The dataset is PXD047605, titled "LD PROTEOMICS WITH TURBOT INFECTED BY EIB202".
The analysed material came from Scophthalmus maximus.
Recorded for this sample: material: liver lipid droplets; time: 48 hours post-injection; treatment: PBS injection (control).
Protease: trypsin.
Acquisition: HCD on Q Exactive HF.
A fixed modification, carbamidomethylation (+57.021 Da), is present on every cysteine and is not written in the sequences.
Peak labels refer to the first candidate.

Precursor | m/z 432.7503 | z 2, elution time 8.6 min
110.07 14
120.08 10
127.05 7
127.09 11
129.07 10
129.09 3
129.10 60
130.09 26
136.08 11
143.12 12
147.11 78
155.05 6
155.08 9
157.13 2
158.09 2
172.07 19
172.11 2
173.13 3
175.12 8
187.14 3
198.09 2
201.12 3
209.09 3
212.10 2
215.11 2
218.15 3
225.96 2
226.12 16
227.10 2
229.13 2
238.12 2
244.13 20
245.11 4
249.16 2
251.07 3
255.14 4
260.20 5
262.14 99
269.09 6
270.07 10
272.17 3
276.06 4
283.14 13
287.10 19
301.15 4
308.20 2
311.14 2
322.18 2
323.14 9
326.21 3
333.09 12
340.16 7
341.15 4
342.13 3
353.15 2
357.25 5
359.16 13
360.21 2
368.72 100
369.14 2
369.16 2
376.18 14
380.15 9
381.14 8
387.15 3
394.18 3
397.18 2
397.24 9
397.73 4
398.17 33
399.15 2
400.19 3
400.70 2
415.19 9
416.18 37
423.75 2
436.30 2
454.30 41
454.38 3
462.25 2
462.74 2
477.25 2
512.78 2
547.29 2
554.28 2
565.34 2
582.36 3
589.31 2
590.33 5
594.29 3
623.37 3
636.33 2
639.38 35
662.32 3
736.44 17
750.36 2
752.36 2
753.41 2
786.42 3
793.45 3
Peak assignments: 368.72: y7^2+; 147.11: y1; 129.10: y1-18; 454.30: y4; 639.38: y6; 130.09: y1-17; 736.44: y7; 226.12: b3; 283.14: b4; 129.07: b2; 340.16: internal GPGQ; 590.33: internal PGQPPI; 357.25: y3; 260.20: y2; 255.14: a4; 582.36: y5; 793.45: y8; 394.18: b5-17; 308.20: internal PPI; 565.34: y5-17; 360.21: y7-17^2+; 212.10: internal GPG; 423.75: p-18^2+
Best hit: AGPGQPPIK
Assignment confidence: high, 99%
PTMs: none; Molecular formula: C39H65N11O11; Share of listed intensity explained: 45%; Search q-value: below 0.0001; Residues whose order the peaks leave open: none